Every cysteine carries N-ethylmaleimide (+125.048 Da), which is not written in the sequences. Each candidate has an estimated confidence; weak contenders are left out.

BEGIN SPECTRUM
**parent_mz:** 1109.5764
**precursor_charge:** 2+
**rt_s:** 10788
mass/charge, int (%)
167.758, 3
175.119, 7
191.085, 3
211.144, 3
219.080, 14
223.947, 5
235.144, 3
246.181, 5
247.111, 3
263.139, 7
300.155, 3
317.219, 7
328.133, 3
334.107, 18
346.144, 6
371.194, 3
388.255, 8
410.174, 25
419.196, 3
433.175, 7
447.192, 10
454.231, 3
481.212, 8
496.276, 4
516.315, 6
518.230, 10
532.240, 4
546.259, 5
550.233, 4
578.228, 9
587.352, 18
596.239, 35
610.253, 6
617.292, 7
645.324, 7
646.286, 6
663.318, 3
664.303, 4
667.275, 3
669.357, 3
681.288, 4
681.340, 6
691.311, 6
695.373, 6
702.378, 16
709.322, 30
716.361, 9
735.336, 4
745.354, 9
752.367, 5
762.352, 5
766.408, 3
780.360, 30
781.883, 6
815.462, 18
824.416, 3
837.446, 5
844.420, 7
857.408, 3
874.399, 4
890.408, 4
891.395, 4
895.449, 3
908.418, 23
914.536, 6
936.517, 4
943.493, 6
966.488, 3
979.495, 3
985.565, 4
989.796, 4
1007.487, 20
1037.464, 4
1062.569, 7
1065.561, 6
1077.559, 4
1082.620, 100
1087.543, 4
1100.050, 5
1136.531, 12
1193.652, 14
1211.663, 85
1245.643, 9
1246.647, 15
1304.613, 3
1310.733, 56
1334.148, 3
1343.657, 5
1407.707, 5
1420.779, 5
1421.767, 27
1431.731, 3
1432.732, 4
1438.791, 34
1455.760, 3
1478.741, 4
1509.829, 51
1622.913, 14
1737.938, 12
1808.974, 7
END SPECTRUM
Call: YVM(ox)ADLAQVEPAVIDAQAAVK
Chance of being right: 99%
Not ruled out: none close
Molecular formula: C98H160N24O32S; Monoisotopic mass: 2217.1351 Da; Precursor mass error: +1.4 ppm; Matched intensity: 78%; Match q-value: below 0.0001; Species: Drosophila melanogaster
Peaks accounted for: y2 (246.18), y3 (317.22), y4 (388.26), y5 (516.32), y6 (587.35), y7 (702.38), y8 (815.46), y9 (914.54), y10 (985.57), y11 (1082.62), y12 (1211.66), y13 (1310.73), y14 (1438.79), y15 (1509.83), y16 (1622.91), y17 (1737.94), y18 (1808.97), b2 (263.14), b3 (410.17), b4 (481.21), b5 (596.24), b6 (709.32), b7 (780.36), b8 (908.42), b9 (1007.49), b10 (1136.53), b12 (1304.61), y12-H2O (1193.65), y14-H2O (1420.78), y14-NH3 (1421.77), b5-CH4SO (532.24), b5-H2O (578.23), b6-CH4SO (645.32), b6-H2O (691.31), b7-CH4SO (716.36), b7-H2O (762.35), b8-CH4SO (844.42), b8-H2O (890.41), b8-NH3 (891.40), b9-CH4SO (943.49), a2 (235.14), a7 (752.37), a9 (979.50), int M(ox)A-CO (191.09), int M(ox)A (219.08), int VM(ox) (247.11), int ADL (300.16), int M(ox)AD (334.11), int ADLA (371.19), int VM(ox)AD (433.18), int M(ox)ADL (447.19), int QVEP (454.23), int PAVID (496.28)

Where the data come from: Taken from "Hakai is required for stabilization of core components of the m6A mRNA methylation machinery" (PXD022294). Taxonomy: Drosophila melanogaster. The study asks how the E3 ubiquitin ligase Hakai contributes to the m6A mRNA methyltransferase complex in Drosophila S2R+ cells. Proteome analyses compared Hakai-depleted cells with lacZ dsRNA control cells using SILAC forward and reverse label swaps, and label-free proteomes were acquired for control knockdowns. Experimental condition: strain: S2R+; material: cells; genotype: control knockdown (lacZ dsRNA). Cleaved with trypsin. MS instrument: Q Exactive Plus | fragmentation: HCD.